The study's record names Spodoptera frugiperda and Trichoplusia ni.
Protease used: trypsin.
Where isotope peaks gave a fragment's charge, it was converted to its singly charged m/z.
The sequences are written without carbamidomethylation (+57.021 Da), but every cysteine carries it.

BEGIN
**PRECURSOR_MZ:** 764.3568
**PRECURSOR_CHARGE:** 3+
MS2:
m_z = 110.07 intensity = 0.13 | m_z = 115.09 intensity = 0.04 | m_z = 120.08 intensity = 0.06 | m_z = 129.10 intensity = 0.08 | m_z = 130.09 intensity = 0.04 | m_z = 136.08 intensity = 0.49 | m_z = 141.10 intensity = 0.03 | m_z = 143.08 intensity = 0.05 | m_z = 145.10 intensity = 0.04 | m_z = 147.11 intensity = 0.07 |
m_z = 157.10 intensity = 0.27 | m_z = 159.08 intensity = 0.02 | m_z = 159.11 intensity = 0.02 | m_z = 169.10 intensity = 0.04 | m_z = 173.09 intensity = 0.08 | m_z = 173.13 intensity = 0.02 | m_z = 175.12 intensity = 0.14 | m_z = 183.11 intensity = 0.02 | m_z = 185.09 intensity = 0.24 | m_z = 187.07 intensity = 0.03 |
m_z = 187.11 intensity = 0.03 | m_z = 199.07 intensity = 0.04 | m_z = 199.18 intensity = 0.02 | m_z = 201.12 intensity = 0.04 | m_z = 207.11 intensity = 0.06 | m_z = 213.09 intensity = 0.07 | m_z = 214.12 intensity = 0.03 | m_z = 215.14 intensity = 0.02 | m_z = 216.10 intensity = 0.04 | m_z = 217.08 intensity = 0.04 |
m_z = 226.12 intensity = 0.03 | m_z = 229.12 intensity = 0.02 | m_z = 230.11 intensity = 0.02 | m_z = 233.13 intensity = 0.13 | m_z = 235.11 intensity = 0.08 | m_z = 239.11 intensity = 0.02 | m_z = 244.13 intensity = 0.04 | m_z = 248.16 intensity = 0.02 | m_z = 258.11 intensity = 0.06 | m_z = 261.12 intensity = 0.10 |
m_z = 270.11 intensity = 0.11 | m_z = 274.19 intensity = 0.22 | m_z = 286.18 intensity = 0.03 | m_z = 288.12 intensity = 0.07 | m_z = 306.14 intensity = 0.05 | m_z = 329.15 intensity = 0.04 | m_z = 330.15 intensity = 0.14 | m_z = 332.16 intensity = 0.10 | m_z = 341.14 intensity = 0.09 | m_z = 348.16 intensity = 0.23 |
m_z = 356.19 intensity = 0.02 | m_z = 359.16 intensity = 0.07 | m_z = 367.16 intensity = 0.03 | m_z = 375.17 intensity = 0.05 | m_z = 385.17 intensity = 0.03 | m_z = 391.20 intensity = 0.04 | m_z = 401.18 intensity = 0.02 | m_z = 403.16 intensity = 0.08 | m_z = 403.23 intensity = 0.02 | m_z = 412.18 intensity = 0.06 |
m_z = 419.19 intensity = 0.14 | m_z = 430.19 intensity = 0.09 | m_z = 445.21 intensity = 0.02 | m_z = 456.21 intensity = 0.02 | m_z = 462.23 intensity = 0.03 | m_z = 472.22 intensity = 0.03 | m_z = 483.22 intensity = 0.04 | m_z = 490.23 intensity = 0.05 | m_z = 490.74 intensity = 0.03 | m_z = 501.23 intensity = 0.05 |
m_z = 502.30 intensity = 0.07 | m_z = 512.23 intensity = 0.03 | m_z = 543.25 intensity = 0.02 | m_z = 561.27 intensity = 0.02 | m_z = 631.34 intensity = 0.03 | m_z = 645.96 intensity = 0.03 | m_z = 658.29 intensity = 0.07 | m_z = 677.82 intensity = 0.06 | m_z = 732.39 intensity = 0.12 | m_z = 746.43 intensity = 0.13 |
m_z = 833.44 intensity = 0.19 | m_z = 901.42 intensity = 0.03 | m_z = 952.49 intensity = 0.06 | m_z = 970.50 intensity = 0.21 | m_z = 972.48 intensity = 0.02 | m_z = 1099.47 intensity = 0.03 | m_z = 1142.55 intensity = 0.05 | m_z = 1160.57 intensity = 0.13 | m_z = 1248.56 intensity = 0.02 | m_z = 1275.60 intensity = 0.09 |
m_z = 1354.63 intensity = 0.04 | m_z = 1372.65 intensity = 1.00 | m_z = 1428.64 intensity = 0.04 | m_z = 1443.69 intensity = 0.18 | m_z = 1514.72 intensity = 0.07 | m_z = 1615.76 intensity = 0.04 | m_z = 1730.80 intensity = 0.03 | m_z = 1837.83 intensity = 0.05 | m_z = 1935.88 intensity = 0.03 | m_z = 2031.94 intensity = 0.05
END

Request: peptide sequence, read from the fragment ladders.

In neutral form, the 3+ precursor at m/z 764.3568 has a mass of 2290.049 Da.

y series (read from the C-terminus; start 19.018, water plus a proton):
y1 175.12: +156.10 = R
y2 274.19: +99.07 = V
y3 403.23: +129.04 = E
y4 502.30: +99.07 = V
y5 631.34: +129.04 = E
y6 732.39: +101.05 = T
y7 833.44: +101.05 = T
y8 970.50: +137.06 = H
y9 1160.57: +190.07 = W(+3.99)
y10 1275.60: +115.03 = D
y11 1372.65: +97.05 = P
y12 1443.69: +71.04 = A
y13 1514.72: +71.03 = A
y14 1615.76: +101.04 = T
y15 1730.80: +115.04 = D
From the last y ion to the intact peptide (MH+): 560.26 = an unassigned stretch

b-ion ladder, read starting at the N-terminus, from a single proton (1.007):
b2 185.09: +184.08 = perhaps P + S (order unknown)
b3 348.16: +163.07 = Y
b4 419.19: +71.03 = A
b5 490.23: +71.04 = A
b6 561.27: +71.04 = A

So far the sequence reads [184.08]YAAADTAAPDW(kyn)HTTEVEVR, with masses in place of the unread parts.

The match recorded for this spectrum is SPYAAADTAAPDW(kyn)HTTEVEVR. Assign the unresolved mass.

184.08 Da is SP, whose residues add up to 184.085.
Calculated mass 2290.050 Da; observed 2290.049 Da.

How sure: 90%
Fragment matches: 110.07 [immonium H] | 115.09 [int. AA-CO] | 136.08 [immonium Y] | 141.10 [int. AP-CO] | 143.08 [int. AA] | 145.10 [int. TA-CO] | 157.10 [a2+] | 159.08 [int. AD-CO] | 169.10 [int. AP] | 173.09 [int. TA] | 175.12 [y1+] | 185.09 [b2+] | 187.07 [int. AD] | 199.07 [int. DT-H2O] | 201.12 [int. EV-CO] | 207.11 [int. YA-CO] | 213.09 [int. PD] | 214.12 [int. AAA] | 217.08 [int. DT] | 226.12 [int. TAA-H2O] | 229.12 [int. EV] | 233.13 [int. PY-CO] | 235.11 [int. YA] | 239.11 [int. HT] | 244.13 [int. TAA] | 258.11 [int. AAD] | 261.12 [int. PY] | 270.11 [int. ADT-H2O] | 274.19 [y2+] | 288.12 [int. ADT] | 306.14 [int. YAA] | 329.15 [int. AAAD] | 330.15 [b3-H2O+] | 332.16 [int. PYA] | 348.16 [b3+] | 359.16 [int. AADT] | 391.20 [a4+] | 401.18 [b4-H2O+] | 403.23 [y3+] | 419.19 [b4+] | 462.23 [a5+] | 472.22 [b5-H2O+] | 490.23 [b5+] | 502.30 [y4+] | 543.25 [b6-H2O+] | 561.27 [b6+] | 631.34 [y5+] | 677.82 [y11-H2O++] | 732.39 [y6+] | 833.44 [y7+] | 901.42 [y16++] | 952.49 [y8-H2O+] | 970.50 [y8+] | 1160.57 [y9+] | 1275.60 [y10+] | 1354.63 [y11-H2O+] | 1372.65 [y11+] | 1443.69 [y12+] | 1514.72 [y13+] | 1615.76 [y14+] | 1730.80 [y15+]